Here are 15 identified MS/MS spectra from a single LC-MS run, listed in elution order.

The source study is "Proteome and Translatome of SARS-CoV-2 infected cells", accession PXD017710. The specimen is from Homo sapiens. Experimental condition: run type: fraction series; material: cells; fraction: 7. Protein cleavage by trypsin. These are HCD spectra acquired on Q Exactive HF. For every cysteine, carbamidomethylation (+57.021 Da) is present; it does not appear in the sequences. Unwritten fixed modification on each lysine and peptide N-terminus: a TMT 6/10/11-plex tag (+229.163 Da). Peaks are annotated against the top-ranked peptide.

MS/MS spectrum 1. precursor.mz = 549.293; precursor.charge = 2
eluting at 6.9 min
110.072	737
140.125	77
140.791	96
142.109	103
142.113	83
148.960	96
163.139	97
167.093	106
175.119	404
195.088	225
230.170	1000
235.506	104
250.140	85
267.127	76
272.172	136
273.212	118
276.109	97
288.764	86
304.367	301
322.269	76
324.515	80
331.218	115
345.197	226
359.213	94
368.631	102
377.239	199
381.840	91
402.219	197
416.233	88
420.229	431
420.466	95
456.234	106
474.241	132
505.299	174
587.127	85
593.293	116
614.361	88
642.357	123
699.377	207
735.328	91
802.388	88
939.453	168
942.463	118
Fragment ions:
* 175.12 = y1
* 456.23 = y4
* 593.29 = y5
* 377.24 = b1
* 505.30 = b2
* 642.36 = b3
* 699.38 = b4
* 614.36 = a3
* 110.07 = immonium H
* 230.17 = intact tag
Match: FQHGHSR [firm]
Formula: C45[13C]4H73N16[15N]O12 | Cleavages seen: 5 of 6 | Protein match: Leukocyte receptor cluster member 8 (LENG8, Q96PV6) | Location: 516-522 | Measured neutral mass: 1096.571 Da

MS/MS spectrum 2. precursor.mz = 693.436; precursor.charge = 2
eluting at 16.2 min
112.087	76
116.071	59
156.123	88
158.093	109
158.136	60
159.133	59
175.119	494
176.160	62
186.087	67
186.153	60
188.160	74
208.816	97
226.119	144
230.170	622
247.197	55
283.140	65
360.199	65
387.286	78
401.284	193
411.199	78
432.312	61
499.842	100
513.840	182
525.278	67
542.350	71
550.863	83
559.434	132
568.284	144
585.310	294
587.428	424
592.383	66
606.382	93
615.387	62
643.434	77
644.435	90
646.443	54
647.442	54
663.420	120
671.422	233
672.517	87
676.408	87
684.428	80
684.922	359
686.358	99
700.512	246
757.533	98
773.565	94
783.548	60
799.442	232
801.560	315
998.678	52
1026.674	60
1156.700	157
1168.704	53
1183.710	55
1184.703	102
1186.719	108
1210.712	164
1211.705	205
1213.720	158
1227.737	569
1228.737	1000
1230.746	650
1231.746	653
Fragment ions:
* 175.12 = y1
* 360.20 = y3
* 585.31 = y5
* 686.36 = y6
* 799.44 = y7
* 587.43 = b1
* 700.51 = b2
* 801.56 = b3
* 1026.67 = b5
* 513.84 = b5(2+)
* 542.35 = b6(2+)
* 606.38 = b7(2+)
* 158.09 = y1-NH3
* 568.28 = y5-NH3
* 783.55 = b3-H2O
* 559.43 = a1
* 672.52 = a2
* 773.57 = a3
* 998.68 = a5
* 684.43 = prec-H2O(2+)
* 684.92 = prec-NH3(2+)
* 283.14 = internal PQG
* 411.20 = internal PQGQ
* 112.09 = immonium R-NH3
* 230.17 = intact tag
Match: KLTPQGQR [firm]
Formula: C55[13C]8H110N16[15N]2O16 | Cleavages seen: 6 of 7 | Protein match: Small ribosomal subunit protein eS19 (RPS19, P39019) | Location: 122-129 | Measured neutral mass: 1384.857 Da

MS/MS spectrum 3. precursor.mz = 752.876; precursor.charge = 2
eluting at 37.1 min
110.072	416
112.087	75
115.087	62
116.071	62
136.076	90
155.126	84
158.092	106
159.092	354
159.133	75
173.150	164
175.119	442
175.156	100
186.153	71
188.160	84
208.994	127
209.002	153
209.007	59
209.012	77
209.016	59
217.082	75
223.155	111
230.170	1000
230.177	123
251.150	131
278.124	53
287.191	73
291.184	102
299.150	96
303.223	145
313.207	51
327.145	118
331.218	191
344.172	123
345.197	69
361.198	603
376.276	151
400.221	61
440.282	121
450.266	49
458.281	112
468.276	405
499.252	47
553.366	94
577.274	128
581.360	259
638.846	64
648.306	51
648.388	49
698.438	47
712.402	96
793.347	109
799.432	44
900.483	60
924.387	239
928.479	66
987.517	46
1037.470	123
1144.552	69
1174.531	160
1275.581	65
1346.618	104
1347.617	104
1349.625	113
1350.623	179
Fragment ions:
* 175.12 = y1
* 361.20 = y2
* 577.27 = y4
* 793.35 = y6
* 924.39 = y7
* 1037.47 = y8
* 1174.53 = y9
* 331.22 = b1
* 468.28 = b2
* 581.36 = b3
* 712.40 = b4
* 799.43 = b5
* 400.22 = b5(2+)
* 928.48 = b6
* 1144.55 = b8
* 158.09 = y1-NH3
* 344.17 = y2-NH3
* 450.27 = b2-H2O
* 499.25 = b7-H2O(2+)
* 303.22 = a1
* 440.28 = a2
* 553.37 = a3
* 900.48 = a6
* 217.08 = internal SE
* 223.16 = internal HL-CO
* 251.15 = internal HL
* 110.07 = immonium H
* 112.09 = immonium R-NH3
* 159.09 = immonium W
* 230.17 = intact tag
Match: THLMSESEWR [firm]
Formula: C62[13C]4H102N17[15N]O20S | Cleavages seen: 8 of 9 | Protein match: Cyclin-dependent kinases regulatory subunit 1 (CKS1B, P61024) | Location: 35-44 | Measured neutral mass: 1503.737 Da

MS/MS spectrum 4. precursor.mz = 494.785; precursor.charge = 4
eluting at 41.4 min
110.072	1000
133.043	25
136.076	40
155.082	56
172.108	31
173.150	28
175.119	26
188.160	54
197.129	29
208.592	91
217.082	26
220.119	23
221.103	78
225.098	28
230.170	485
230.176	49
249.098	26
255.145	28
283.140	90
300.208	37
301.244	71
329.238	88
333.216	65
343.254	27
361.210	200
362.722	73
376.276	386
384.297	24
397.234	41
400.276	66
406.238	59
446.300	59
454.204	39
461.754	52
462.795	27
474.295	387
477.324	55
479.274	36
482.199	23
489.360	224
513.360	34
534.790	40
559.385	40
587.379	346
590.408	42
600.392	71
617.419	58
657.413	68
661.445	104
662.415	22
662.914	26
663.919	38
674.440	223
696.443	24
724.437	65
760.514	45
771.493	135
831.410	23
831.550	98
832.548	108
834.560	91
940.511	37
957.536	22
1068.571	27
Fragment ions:
* 376.28 = y1
* 489.36 = y2
* 617.42 = y3
* 674.44 = y4
* 771.49 = y5
* 361.21 = b1
* 474.30 = b2
* 587.38 = b3
* 724.44 = b4
* 362.72 = b4(2+)
* 406.24 = b5(2+)
* 940.51 = b6
* 1068.57 = b7
* 534.79 = b7(2+)
* 600.39 = y3-NH3
* 657.41 = y4-NH3
* 397.23 = b5-H2O(2+)
* 461.75 = b6-H2O(2+)
* 333.22 = a1
* 446.30 = a2
* 559.39 = a3
* 696.44 = a4
* 155.08 = internal PG
* 217.08 = internal SE
* 225.10 = internal HS
* 283.14 = internal PGQ
* 482.20 = internal HSEQ
* 110.07 = immonium H
* 230.17 = intact tag
Match: MLLHSEQHPGQLK [firm]
Formula: C82[13C]8H148N22[15N]2O23S | Cleavages seen: 12 of 12 | Protein match: Pyrroline-5-carboxylate reductase 1, mitochondrial (PYCR1, P32322) | Location: 216-228 | Measured neutral mass: 1975.111 Da

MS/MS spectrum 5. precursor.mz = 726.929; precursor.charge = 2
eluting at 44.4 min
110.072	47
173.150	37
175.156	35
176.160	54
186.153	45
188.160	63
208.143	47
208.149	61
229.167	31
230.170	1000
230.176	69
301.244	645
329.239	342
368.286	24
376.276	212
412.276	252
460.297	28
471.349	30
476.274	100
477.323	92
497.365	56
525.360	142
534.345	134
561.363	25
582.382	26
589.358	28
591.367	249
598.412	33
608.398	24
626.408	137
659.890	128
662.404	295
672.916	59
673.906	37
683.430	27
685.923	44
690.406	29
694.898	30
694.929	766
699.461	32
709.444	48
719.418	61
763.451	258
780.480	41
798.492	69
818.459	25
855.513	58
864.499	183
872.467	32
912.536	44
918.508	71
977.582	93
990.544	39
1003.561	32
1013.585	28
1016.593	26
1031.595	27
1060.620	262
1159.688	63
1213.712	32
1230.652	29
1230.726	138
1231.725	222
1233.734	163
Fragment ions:
* 376.28 = y1
* 477.32 = y2
* 534.35 = y3
* 591.37 = y4
* 662.40 = y5
* 763.45 = y6
* 864.50 = y7
* 977.58 = y8
* 329.24 = b1
* 476.27 = b2
* 589.36 = b3
* 690.41 = b4
* 460.30 = y2-NH3
* 1060.62 = y9-CH4SO
* 412.28 = b2-CH4SO
* 525.36 = b3-CH4SO
* 626.41 = b4-CH4SO
* 798.49 = b6-CH4SO
* 855.51 = b7-CH4SO
* 912.54 = b8-CH4SO
* 1013.59 = b9-CH4SO
* 301.24 = a1
* 561.36 = a3
* 694.93 = prec-CH4SO(2+)
* 230.17 = intact tag
Match: VM[+15.9949]LTTAGGTK [firm]
Formula: C57[13C]8H115N13[15N]2O19S | Cleavages seen: 9 of 9 | Protein match: Unconventional myosin-VI (MYO6, Q9UM54) | Location: 394-403 | Measured neutral mass: 1451.843 Da

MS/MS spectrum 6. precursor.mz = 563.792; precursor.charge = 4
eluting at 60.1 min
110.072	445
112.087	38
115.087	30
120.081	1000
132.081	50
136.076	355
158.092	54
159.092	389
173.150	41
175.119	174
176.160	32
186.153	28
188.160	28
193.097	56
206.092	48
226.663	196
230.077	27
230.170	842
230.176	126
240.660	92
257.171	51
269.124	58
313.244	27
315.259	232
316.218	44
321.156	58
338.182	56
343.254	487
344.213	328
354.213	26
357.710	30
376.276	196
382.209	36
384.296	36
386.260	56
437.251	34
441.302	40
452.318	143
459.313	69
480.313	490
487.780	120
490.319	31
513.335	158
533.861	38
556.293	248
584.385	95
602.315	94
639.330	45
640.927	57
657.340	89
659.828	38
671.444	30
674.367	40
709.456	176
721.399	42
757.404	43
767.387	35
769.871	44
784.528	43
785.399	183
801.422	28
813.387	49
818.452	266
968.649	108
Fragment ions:
* 175.12 = y1
* 338.18 = y2
* 437.25 = y3
* 721.40 = y6
* 818.45 = y7
* 487.78 = y8(2+)
* 602.32 = y10(2+)
* 659.83 = y11(2+)
* 769.87 = y13(2+)
* 813.39 = y14(2+)
* 343.25 = b1
* 480.31 = b2
* 240.66 = b2(2+)
* 357.71 = b4(2+)
* 158.09 = y1-NH3
* 321.16 = y2-NH3
* 801.42 = y7-NH3
* 315.26 = a1
* 452.32 = a2
* 230.08 = internal DN
* 269.12 = internal PGN
* 382.21 = internal PGNL
* 110.07 = immonium H
* 112.09 = immonium R-NH3
* 120.08 = immonium F
* 136.08 = immonium Y
* 230.17 = intact tag
Match: IHFSGYDNDRPGNLVYR [firm]
Formula: C98[13C]4H151N28[15N]O29 | Cleavages seen: 12 of 16 | Protein match: Serine protease 23 (PRSS23, O95084) | Location: 277-293 | Measured neutral mass: 2251.139 Da

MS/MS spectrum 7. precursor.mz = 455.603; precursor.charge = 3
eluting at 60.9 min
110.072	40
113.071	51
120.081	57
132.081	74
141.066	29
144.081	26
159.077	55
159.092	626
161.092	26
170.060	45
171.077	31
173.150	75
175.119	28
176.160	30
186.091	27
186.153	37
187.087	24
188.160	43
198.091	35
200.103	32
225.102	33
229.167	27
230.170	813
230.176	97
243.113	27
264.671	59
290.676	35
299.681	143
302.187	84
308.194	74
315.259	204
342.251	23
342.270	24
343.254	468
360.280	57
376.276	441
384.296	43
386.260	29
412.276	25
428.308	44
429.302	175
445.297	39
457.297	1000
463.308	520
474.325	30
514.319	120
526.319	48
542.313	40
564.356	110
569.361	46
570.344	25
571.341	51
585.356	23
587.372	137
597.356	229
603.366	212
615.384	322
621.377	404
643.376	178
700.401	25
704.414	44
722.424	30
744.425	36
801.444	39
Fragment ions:
* 376.28 = y1
* 463.31 = y2
* 564.36 = y3
* 621.38 = y4
* 722.42 = y5
* 343.25 = b1
* 457.30 = b2
* 643.38 = b3
* 744.43 = b4
* 801.44 = b5
* 445.30 = y2-H2O
* 603.37 = y4-H2O
* 302.19 = y4-H2O(2+)
* 704.41 = y5-H2O
* 315.26 = a1
* 429.30 = a2
* 615.38 = a3
* 141.07 = internal TG-H2O
* 159.08 = internal TG
* 159.09 = immonium W
* 230.17 = intact tag
Match: LNWTGTSK [firm]
Formula: C56[13C]8H103N13[15N]2O17 | Cleavages seen: 7 of 7 | Protein match: Activator of 90 kDa heat shock protein ATPase homolog 1 (AHSA1, O95433) | Location: 87-94 | Measured neutral mass: 1363.787 Da

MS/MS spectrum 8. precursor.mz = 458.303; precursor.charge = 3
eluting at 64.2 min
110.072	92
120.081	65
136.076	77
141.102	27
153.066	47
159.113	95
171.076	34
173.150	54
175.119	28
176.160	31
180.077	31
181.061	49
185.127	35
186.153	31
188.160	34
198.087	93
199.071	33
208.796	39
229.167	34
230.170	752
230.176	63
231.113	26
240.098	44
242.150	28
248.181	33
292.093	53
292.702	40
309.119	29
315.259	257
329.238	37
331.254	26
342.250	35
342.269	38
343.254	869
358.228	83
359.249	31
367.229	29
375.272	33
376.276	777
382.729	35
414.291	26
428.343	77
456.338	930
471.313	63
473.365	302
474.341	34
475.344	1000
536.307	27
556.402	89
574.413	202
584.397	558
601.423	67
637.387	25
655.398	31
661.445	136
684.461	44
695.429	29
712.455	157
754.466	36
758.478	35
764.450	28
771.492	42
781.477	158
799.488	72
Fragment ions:
* 376.28 = y1
* 475.34 = y2
* 574.41 = y3
* 661.45 = y4
* 343.25 = b1
* 456.34 = b2
* 584.40 = b3
* 712.46 = b4
* 799.49 = b5
* 359.25 = y1-NH3
* 771.49 = y5-H2O
* 695.43 = b4-NH3
* 781.48 = b5-H2O
* 315.26 = a1
* 428.34 = a2
* 556.40 = a3
* 684.46 = a4
* 242.15 = internal LQ
* 230.17 = intact tag
Match: ILQQSVVK [firm]
Formula: C57[13C]8H115N13[15N]2O16 | Cleavages seen: 7 of 7 | Protein match: Phosducin-like protein 3 (PDCL3, Q9H2J4) | Location: 39-46 | Measured neutral mass: 1371.887 Da

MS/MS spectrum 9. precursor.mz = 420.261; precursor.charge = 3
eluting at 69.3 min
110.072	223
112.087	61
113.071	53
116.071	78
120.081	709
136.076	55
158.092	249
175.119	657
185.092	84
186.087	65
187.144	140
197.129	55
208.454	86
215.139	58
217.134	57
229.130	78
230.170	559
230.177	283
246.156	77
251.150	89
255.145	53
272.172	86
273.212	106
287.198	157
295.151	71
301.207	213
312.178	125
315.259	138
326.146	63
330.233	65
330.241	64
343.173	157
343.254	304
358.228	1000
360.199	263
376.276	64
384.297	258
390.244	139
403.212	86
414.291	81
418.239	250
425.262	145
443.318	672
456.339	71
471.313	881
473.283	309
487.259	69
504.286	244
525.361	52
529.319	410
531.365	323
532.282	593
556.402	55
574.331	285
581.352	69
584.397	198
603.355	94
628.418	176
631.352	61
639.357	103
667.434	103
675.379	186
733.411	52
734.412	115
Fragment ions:
* 175.12 = y1
* 246.16 = y2
* 360.20 = y3
* 473.28 = y4
* 574.33 = y5
* 675.38 = y6
* 301.21 = b1
* 358.23 = b2
* 471.31 = b3
* 584.40 = b4
* 158.09 = y1-NH3
* 229.13 = y2-NH3
* 343.17 = y3-NH3
* 667.43 = b5-H2O
* 273.21 = a1
* 330.23 = a2
* 443.32 = a3
* 556.40 = a4
* 186.09 = internal NA
* 187.14 = internal LT-CO
* 197.13 = internal LT-H2O
* 215.14 = internal LT
* 112.09 = immonium R-NH3
* 230.17 = intact tag
Match: AGILTTLNAR [firm]
Formula: C52[13C]4H100N15[15N]O16 | Cleavages seen: 9 of 9 | Protein match: DNA replication licensing factor MCM7 (MCM7, P33993) | Location: 472-481 | Measured neutral mass: 1257.761 Da
Likely co-fragmented peptide: LADFGVLHR [z=3] - y2 312.18, b2 414.29, y3 425.26, b3 529.32, y5 581.35, b5 733.41

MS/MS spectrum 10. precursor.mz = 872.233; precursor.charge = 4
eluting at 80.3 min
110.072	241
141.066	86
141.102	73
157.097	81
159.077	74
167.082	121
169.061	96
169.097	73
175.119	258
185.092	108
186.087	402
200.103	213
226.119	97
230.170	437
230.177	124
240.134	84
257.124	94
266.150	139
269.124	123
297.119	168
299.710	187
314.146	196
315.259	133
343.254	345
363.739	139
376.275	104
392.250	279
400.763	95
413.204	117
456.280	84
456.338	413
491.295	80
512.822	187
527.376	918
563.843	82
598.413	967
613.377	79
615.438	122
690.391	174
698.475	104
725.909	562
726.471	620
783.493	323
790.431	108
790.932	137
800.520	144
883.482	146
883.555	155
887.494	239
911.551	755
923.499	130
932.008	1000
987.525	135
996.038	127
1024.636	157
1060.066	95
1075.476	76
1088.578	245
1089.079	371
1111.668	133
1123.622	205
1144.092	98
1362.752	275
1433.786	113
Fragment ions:
* 175.12 = y1
* 887.49 = y8
* 690.39 = y13(2+)
* 725.91 = y14(2+)
* 883.48 = y17(2+)
* 932.01 = y18(2+)
* 996.04 = y19(2+)
* 1060.07 = y21(2+)
* 1088.58 = y22(2+)
* 343.25 = b1
* 456.34 = b2
* 527.38 = b3
* 598.41 = b4
* 726.47 = b5
* 783.49 = b6
* 911.55 = b7
* 1024.64 = b8
* 1111.67 = b9
* 1123.62 = y10-NH3
* 1362.75 = y13-NH3
* 1433.79 = y14-NH3
* 923.50 = y18-NH3(2+)
* 987.53 = y19-NH3(2+)
* 1144.09 = y23-NH3(2+)
* 315.26 = a1
* 698.48 = a5
* 883.56 = a7
* 141.07 = internal SA-H2O
* 141.10 = internal AP-CO
* 157.10 = internal PS-CO
* 159.08 = internal SA
* 167.08 = internal PS-H2O
* 169.10 = internal AP
* 185.09 = internal PS
* 186.09 = internal QG
* 200.10 = internal AQ
* 226.12 = internal QP
* 240.13 = internal APA
* 257.12 = internal AQG
* 314.15 = internal QGQ
* 413.20 = internal PSVE
* 230.17 = intact tag
* 1089.08 = y22(2+) M+1
Match: ILAAQGQLSAQGGAQPSVEAPAAPRPTATQLTR [firm]
Formula: C147[13C]4H254N45[15N]O48 | Cleavages seen: 18 of 32 | Protein match: Mitochondrial glutamate carrier 1 (SLC25A22, Q9H936) | Location: 143-175 | Measured neutral mass: 3484.903 Da

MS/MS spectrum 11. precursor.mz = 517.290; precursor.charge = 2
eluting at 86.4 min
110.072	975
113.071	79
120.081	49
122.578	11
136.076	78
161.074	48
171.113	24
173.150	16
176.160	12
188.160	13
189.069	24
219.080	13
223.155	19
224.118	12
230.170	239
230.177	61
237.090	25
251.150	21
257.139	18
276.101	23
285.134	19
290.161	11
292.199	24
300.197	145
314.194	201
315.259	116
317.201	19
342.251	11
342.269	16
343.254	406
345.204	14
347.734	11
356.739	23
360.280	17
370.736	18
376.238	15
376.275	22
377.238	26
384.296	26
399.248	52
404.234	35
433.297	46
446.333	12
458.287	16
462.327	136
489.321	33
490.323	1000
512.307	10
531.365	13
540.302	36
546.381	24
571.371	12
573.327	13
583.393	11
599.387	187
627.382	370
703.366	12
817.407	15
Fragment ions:
* 237.09 = y2
* 343.25 = b1
* 490.32 = b2
* 627.38 = b3
* 370.74 = b4(2+)
* 399.25 = b5(2+)
* 219.08 = y2-H2O
* 276.10 = y3-H2O
* 315.26 = a1
* 462.33 = a2
* 599.39 = a3
* 161.07 = internal GM-CO
* 171.11 = internal LG
* 189.07 = internal GM
* 223.16 = internal HL-CO
* 251.15 = internal HL
* 257.14 = internal FH-CO
* 285.13 = internal FH
* 110.07 = immonium H
* 120.08 = immonium F
* 230.17 = intact tag
Match: LFHLGMS [good]
Formula: C45[13C]4H77N10[15N]O11S | Cleavages seen: 5 of 6 | Protein match: Sulfide:quinone oxidoreductase, mitochondrial (SQOR, Q9Y6N5) | Location: 444-450 | Measured neutral mass: 1032.565 Da

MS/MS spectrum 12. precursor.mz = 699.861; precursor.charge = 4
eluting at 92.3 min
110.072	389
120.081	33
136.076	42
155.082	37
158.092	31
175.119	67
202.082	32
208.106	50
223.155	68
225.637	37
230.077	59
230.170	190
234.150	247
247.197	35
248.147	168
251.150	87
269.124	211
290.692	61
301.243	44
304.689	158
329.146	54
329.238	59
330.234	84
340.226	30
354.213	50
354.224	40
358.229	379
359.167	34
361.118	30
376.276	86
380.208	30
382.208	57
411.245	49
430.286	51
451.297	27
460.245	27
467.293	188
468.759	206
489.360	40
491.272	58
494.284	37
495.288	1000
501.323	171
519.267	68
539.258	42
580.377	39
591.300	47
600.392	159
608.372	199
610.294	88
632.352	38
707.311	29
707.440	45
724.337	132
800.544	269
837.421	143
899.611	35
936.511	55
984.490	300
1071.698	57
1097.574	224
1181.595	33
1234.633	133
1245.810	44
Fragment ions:
* 175.12 = y1
* 539.26 = y4
* 610.29 = y5
* 724.34 = y6
* 837.42 = y7
* 984.49 = y8
* 1097.57 = y9
* 1234.63 = y10
* 358.23 = b1
* 495.29 = b2
* 248.15 = b2(2+)
* 608.37 = b3
* 304.69 = b3(2+)
* 707.44 = b4
* 354.22 = b4(2+)
* 411.25 = b5(2+)
* 936.51 = b6
* 468.76 = b6(2+)
* 1181.60 = b8
* 591.30 = b8(2+)
* 158.09 = y1-NH3
* 359.17 = y3-NH3
* 707.31 = y6-NH3
* 460.25 = b6-NH3(2+)
* 330.23 = a1
* 467.29 = a2
* 580.38 = a3
* 155.08 = internal PG
* 202.08 = internal NS
* 223.16 = internal HI-CO
* 230.08 = internal ND
* 251.15 = internal HI
* 269.12 = internal NPG
* 329.15 = internal VND
* 361.12 = internal NDM
* 382.21 = internal PGNL
* 519.27 = internal PGNLH
* 632.35 = internal PGNLHL
* 110.07 = immonium H
* 120.08 = immonium F
* 136.08 = immonium Y
* 230.17 = intact tag
Match: QHIVNDMNPGNLHLFINAYNSR [firm]
Formula: C120[13C]4H191N36[15N]O35S | Cleavages seen: 15 of 21 | Protein match: Protein NDRG1 (NDRG1, Q92597) | Location: 213-234 | Measured neutral mass: 2795.415 Da
Likely co-fragmented peptide: VTAVPTLLK [z=2] - y1 376.28, b2 430.29, y2 489.36, b3 501.32, b4 600.39, y5 800.54, y6 899.61, y8 1071.70

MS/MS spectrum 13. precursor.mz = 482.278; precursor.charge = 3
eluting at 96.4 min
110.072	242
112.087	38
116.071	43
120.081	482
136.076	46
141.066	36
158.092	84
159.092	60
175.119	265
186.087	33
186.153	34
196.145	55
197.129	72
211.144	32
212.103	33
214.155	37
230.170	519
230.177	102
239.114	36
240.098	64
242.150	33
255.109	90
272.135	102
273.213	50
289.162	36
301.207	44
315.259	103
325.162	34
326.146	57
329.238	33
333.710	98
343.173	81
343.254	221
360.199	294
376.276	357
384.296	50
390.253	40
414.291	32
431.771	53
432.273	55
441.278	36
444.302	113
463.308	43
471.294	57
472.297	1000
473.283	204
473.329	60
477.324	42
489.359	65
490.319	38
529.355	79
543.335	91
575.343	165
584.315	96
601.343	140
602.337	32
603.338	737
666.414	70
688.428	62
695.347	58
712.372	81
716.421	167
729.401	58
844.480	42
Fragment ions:
* 175.12 = y1
* 289.16 = y2
* 360.20 = y3
* 473.28 = y4
* 601.34 = y5
* 729.40 = y6
* 343.25 = b1
* 472.30 = b2
* 603.34 = b3
* 716.42 = b4
* 844.48 = b5
* 158.09 = y1-NH3
* 272.14 = y2-NH3
* 343.17 = y3-NH3
* 584.32 = y5-NH3
* 712.37 = y6-NH3
* 315.26 = a1
* 444.30 = a2
* 575.34 = a3
* 688.43 = a4
* 186.09 = internal AN
* 214.16 = internal LQ-CO
* 242.15 = internal LQ
* 112.09 = immonium R-NH3
* 230.17 = intact tag
Match: LEMLQQIANR [firm]
Formula: C59[13C]4H110N17[15N]O18S | Cleavages seen: 9 of 9 | Protein match: Dystonin (DST, Q03001) | Location: 383-392 | Measured neutral mass: 1443.812 Da

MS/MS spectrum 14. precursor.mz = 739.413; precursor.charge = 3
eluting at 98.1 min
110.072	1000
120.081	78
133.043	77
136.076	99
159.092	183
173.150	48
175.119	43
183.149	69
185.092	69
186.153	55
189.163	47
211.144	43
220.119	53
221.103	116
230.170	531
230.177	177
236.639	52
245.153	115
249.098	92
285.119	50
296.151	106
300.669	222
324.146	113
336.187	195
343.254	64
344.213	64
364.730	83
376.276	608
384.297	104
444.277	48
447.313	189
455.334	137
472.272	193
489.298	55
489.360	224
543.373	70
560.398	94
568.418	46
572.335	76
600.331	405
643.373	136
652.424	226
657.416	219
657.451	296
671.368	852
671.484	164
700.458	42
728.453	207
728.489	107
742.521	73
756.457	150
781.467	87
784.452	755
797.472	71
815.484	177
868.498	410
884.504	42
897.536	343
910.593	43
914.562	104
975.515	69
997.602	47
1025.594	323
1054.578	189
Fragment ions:
* 376.28 = y1
* 489.36 = y2
* 652.42 = y3
* 781.47 = y4
* 868.50 = y5
* 1054.58 = y6
* 344.21 = b2
* 472.27 = b3
* 600.33 = b4
* 671.37 = b5
* 784.45 = b6
* 897.54 = b7
* 1025.59 = b8
* 444.28 = a3
* 572.34 = a4
* 643.37 = a5
* 756.46 = a6
* 997.60 = a8
* 296.15 = internal HW-CO
* 324.15 = internal HW
* 110.07 = immonium H
* 136.08 = immonium Y
* 159.09 = immonium W
* 230.17 = intact tag
Match: GGQQALLQHWSEYIK [firm]
Formula: C96[13C]8H160N24[15N]2O27 | Cleavages seen: 13 of 14 | Protein match: Cullin-4A (CUL4A, Q13619) | Location: 331-345 | Measured neutral mass: 2215.217 Da

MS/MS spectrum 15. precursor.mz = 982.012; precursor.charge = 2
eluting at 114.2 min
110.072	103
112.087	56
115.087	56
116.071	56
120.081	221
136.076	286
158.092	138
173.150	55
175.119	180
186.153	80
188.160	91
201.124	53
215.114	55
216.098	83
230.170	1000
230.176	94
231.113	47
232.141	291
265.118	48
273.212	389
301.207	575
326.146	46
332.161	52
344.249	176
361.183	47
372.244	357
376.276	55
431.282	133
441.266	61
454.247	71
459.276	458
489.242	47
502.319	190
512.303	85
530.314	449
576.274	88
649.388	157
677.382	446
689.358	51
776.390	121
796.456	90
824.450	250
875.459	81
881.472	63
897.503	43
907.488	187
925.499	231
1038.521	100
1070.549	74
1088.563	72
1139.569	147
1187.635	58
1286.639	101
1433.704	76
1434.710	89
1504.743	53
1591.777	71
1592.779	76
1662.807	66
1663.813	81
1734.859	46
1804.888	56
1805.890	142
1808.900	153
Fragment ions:
* 175.12 = y1
* 232.14 = y2
* 361.18 = y3
* 489.24 = y4
* 576.27 = y5
* 689.36 = y6
* 776.39 = y7
* 875.46 = y8
* 1038.52 = y9
* 1139.57 = y10
* 1286.64 = y11
* 1433.70 = y12
* 1504.74 = y13
* 1591.78 = y14
* 1662.81 = y15
* 301.21 = b1
* 372.24 = b2
* 459.28 = b3
* 530.31 = b4
* 677.38 = b5
* 824.45 = b6
* 925.50 = b7
* 1088.56 = b8
* 1187.64 = b9
* 158.09 = y1-NH3
* 215.11 = y2-NH3
* 441.27 = b3-H2O
* 512.30 = b4-H2O
* 907.49 = b7-H2O
* 1070.55 = b8-H2O
* 273.21 = a1
* 344.25 = a2
* 431.28 = a3
* 502.32 = a4
* 649.39 = a5
* 796.46 = a6
* 897.50 = a7
* 201.12 = internal SL
* 216.10 = internal SQ
* 265.12 = internal TY
* 112.09 = immonium R-NH3
* 120.08 = immonium F
* 136.08 = immonium Y
* 230.17 = intact tag
* 1434.71 = y12 M+1
* 1592.78 = y14 M+1
* 1663.81 = y15 M+1
Match: AASAFFTYVSLSQEGR [firm]
Formula: C86[13C]4H136N21[15N]O27 | Cleavages seen: 15 of 15 | Protein match: Cytosolic acyl coenzyme A thioester hydrolase (ACOT7, O00154) | Location: 325-340 | Measured neutral mass: 1962.009 Da